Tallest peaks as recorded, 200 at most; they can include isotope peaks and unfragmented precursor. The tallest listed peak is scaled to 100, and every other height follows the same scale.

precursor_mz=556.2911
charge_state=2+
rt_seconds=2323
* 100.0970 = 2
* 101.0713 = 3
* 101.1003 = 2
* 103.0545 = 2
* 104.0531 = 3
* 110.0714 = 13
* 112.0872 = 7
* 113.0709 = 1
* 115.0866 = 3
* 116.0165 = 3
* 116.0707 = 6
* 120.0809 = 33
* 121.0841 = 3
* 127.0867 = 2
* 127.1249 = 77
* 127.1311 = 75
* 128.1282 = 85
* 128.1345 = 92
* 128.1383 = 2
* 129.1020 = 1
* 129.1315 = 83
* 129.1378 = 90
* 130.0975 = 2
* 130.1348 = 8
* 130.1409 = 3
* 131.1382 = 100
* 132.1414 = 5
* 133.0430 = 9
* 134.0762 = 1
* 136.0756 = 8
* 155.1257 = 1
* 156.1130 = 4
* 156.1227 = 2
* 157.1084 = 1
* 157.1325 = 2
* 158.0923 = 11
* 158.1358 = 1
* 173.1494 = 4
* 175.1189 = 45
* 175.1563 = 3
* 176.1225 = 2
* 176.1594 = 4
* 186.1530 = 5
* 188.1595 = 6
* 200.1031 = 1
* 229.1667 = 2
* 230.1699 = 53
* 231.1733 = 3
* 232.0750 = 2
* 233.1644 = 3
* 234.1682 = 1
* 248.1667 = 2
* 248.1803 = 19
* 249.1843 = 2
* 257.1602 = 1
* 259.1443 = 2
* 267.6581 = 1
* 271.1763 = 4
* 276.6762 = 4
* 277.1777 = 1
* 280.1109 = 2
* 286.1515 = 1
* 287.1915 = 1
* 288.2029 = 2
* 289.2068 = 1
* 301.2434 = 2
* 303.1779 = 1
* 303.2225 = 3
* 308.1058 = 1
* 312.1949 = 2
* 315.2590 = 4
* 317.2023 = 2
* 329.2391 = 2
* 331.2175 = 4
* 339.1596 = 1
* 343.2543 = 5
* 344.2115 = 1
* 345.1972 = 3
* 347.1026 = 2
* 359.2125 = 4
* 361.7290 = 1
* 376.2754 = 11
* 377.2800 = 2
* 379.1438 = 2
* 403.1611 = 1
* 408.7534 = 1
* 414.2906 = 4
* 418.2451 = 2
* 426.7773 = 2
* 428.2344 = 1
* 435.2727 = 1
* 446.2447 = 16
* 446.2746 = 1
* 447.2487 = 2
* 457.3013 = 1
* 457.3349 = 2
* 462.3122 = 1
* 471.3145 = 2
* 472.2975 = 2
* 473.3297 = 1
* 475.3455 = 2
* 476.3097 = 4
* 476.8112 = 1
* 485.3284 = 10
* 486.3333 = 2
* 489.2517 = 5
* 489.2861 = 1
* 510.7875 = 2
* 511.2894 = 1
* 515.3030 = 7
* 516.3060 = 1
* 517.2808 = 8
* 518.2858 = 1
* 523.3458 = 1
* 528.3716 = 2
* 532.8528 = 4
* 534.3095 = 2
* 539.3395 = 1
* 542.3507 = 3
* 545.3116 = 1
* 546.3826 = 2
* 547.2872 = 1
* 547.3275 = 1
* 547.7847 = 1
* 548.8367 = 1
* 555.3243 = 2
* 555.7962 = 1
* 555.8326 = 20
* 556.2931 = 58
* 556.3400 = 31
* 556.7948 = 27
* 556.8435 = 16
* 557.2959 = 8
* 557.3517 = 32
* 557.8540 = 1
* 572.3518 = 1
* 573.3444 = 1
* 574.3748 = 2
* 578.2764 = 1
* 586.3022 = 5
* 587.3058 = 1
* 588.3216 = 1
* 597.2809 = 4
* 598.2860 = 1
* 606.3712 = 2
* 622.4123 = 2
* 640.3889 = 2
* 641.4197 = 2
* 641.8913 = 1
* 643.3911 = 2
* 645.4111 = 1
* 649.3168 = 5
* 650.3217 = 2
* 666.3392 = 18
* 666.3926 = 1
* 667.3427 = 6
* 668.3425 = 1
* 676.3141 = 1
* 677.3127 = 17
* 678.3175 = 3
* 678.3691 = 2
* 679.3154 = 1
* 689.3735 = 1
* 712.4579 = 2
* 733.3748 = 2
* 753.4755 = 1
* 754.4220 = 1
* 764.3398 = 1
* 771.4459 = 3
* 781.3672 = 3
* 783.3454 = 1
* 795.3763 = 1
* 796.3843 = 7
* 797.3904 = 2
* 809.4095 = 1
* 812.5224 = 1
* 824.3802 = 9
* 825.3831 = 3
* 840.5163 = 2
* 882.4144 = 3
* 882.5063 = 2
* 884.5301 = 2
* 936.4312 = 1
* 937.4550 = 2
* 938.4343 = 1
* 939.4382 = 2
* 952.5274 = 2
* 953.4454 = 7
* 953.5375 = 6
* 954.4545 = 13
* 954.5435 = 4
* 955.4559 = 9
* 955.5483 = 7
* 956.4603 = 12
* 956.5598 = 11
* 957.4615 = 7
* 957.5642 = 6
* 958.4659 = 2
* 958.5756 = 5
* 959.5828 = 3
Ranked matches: {"[+229.1629]-TDAC[+57.0215]FIR": "very high"}
Modifications: a TMT 6/10/11-plex tag on the N-terminus and carbamidomethylation on C4 | Mass error: -1.6 ppm | Matched intensity: 67% | Bond coverage: 6 of 6 | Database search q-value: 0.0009 | Taxon: Oreochromis niloticus | Measured neutral mass: 1110.568 Da | Stretches of unproven order: none
Peaks accounted for:
| m/z | ion |
|---|---|
| 175.1189 | y(1) |
| 288.2029 | y(2) |
| 435.2727 | y(3) |
| 666.3392 | y(5) |
| 781.3672 | y(6) |
| 331.2175 | b(1) |
| 446.2447 | b(2) |
| 517.2808 | b(3) |
| 677.3127 | b(4) |
| 824.3802 | b(5) |
| 157.1084 | y(1)-H2O |
| 158.0923 | y(1)-NH3 |
| 271.1763 | y(2)-NH3 |
| 578.2764 | y(4)-NH3 |
| 649.3168 | y(5)-NH3 |
| 764.3398 | y(6)-NH3 |
| 428.2344 | b(2)-H2O |
| 303.2225 | a(1) |
| 418.2451 | a(2) |
| 489.2861 | a(3) |
| 796.3843 | a(5) |
| 547.2872 | precursor-H2O++ |
| 556.2931 | precursor++ |
| 347.1026 | int DAC[+57.0215] |
| 379.1438 | int AC[+57.0215]F |
| 112.0872 | Imm-R-NH3 |
| 120.0809 | Imm-F |
| 133.0430 | Imm-C(cam) |
| 230.1699 | cleaved tag |
| 127.1249 | reporter |
| 127.1311 | reporter |
| 128.1282 | reporter |
| 128.1345 | reporter |
| 128.1383 | reporter |
| 129.1315 | reporter |
| 129.1378 | reporter |
| 130.1348 | reporter |
| 130.1409 | reporter |
| 131.1382 | reporter |
| 121.0841 | Imm-F isotope |
| 132.1414 | reporter isotope |
| 176.1225 | y(1) isotope |
| 231.1733 | cleaved tag isotope |
| 289.2068 | y(2) isotope |
| 447.2487 | b(2) isotope |
| 518.2858 | b(3) isotope |
| 547.7847 | precursor-H2O++ isotope |
| 556.7948 | precursor++ isotope |
| 557.2959 | precursor++ 2nd isotope |
| 650.3217 | y(5)-NH3 isotope |
| 667.3427 | y(5) isotope |
| 668.3425 | y(5) 2nd isotope |
| 678.3175 | b(4) isotope |
| 679.3154 | b(4) 2nd isotope |
| 797.3904 | a(5) isotope |
| 825.3831 | b(5) isotope |

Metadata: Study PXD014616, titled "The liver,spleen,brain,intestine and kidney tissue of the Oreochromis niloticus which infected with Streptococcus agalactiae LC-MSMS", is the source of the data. organism=Oreochromis niloticus niloticus. The sample: fraction: 10. Proteolysis was carried out with trypsin. The measurements used Q Exactive as the mass spectrometer and HCD for fragmentation.